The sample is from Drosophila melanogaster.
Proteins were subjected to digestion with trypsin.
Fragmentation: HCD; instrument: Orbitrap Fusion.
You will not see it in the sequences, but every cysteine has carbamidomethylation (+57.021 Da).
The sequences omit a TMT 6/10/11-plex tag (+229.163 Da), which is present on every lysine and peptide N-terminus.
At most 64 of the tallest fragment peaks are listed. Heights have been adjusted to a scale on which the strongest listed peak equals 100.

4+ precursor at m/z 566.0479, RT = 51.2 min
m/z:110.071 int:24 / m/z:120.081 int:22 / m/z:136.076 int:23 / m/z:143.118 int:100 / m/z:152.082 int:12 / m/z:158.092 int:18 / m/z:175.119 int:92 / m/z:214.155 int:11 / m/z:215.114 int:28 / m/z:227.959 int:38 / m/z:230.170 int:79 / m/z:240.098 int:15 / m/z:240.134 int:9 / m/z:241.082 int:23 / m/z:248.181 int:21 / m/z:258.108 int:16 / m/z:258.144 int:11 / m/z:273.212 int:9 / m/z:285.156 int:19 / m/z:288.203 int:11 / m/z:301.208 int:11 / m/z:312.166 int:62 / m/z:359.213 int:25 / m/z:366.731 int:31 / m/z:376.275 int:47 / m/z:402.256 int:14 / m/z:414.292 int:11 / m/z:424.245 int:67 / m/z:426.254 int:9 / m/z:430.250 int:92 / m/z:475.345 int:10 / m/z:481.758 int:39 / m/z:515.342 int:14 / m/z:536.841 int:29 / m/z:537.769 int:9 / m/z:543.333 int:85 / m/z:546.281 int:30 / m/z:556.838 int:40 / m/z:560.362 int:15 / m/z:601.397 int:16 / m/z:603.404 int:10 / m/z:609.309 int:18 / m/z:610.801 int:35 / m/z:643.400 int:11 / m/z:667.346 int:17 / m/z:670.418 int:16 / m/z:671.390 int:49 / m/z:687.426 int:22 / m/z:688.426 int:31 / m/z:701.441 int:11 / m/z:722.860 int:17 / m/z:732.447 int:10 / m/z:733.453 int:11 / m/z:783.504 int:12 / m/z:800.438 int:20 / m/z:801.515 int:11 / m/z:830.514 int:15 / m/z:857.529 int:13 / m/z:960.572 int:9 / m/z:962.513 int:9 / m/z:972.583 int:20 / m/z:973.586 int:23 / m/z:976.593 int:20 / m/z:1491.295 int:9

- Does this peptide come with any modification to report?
  Modifications to report: none.

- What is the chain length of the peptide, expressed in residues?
  It contains 15 residues.

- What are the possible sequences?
    EALQEQLEEDDEAKR, probability 99%

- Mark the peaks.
  158.092  y1-NH3
175.119  y1
230.170  tag ion
240.098  internal-QE-H2O
258.108  internal-QE
359.213  b1
366.731  y4^2+
402.256  a2
424.245  y5^2+
430.250  b2
481.758  y6^2+
515.342  a3
537.769  y7-NH3^2+
543.333  b3
546.281  y7^2+
610.801  y8^2+
643.400  a4
667.346  y9^2+
671.390  b4
722.860  y10-NH3^2+
732.447  y4
800.438  b5
962.513  y6

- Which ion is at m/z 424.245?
  What appears at m/z 424.245 is y5^2+, namely the last 5 residues (DEAKR), charge 2+.